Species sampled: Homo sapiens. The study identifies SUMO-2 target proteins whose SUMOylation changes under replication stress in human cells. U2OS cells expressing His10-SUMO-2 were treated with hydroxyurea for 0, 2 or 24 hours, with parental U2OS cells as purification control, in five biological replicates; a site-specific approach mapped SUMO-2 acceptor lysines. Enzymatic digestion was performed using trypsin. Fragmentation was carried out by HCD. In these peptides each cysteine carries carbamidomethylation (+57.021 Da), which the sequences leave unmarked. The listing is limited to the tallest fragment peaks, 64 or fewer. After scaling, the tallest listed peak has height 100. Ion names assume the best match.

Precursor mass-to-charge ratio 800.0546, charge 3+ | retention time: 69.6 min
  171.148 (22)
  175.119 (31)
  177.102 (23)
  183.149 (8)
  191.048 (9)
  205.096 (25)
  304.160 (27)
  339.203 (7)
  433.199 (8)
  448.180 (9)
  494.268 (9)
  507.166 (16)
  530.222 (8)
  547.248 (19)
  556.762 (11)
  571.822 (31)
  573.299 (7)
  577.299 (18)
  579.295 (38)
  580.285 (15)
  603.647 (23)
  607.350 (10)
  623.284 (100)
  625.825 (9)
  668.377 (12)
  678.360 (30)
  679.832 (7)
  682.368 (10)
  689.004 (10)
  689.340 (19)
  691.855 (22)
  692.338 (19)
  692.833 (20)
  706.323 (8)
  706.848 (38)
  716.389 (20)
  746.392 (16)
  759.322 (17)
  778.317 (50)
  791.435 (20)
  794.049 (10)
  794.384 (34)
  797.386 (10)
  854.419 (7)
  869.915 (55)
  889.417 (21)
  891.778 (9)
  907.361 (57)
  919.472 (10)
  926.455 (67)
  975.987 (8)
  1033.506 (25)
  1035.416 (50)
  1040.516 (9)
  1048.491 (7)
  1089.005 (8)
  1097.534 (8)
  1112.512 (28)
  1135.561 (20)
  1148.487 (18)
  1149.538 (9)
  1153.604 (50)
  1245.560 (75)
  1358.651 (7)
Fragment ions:
| m/z | ion |
|---|---|
| 175.12 | y1 +R |
| 304.16 | y2 +E |
| 433.20 | y3 +E |
| 778.32 | y6 +SEE |
| 907.36 | y7 +E |
| 1035.42 | y8 +Q |
| 1148.49 | y9 +L |
| 1245.56 | y10 +P |
| 623.28 | y10++ |
| 1358.65 | y11 +L |
| 679.83 | y11++ |
| 869.92 | y14++ +HDK |
| 926.46 | y15++ +I |
| 975.99 | y16++ +V |
| 689.00 | y17+++ +N |
| 1097.53 | y18++ +E |
| 205.10 | b2 +GF |
| 448.18 | b4 +EN |
| 547.25 | b5 +V |
| 797.39 | b7 +IH |
| 1040.52 | b9 +DK |
| 1153.60 | b10 +L |
| 577.30 | b10++ |
| 625.83 | b11++ +P |
| 682.37 | b12++ +L |
| 746.39 | b13++ +Q |
| 854.42 | b15++ +ES |
| 1112.51 | b19++ |
| 1089.01 | y18-NH3++ |
| 530.22 | b5-NH3 |
| 1135.56 | b10-H2O |
| 177.10 | a2 |
| 794.05 | prec-H2O+++ |
| 794.38 | prec-NH3+++ |
| 339.20 | int PLQ |
| 494.27 | int IHDK |
| 689.34 | y17+++ iso1 |
Peptide call: GFENVIHDKLPLQESEEEER
Posterior probability: 99%
Modifications: none
Chemical formula: C103H160N28O38
Calculated monoisotopic mass: 2397.1448 Da
Precursor mass error: -1.2 ppm
Backbone bonds with an ion: 16 of 19
Source protein: Nuclear autoantigen Sp-100 (SP100, P23497)
Location: 143-162
Neutral mass: 2397.142 Da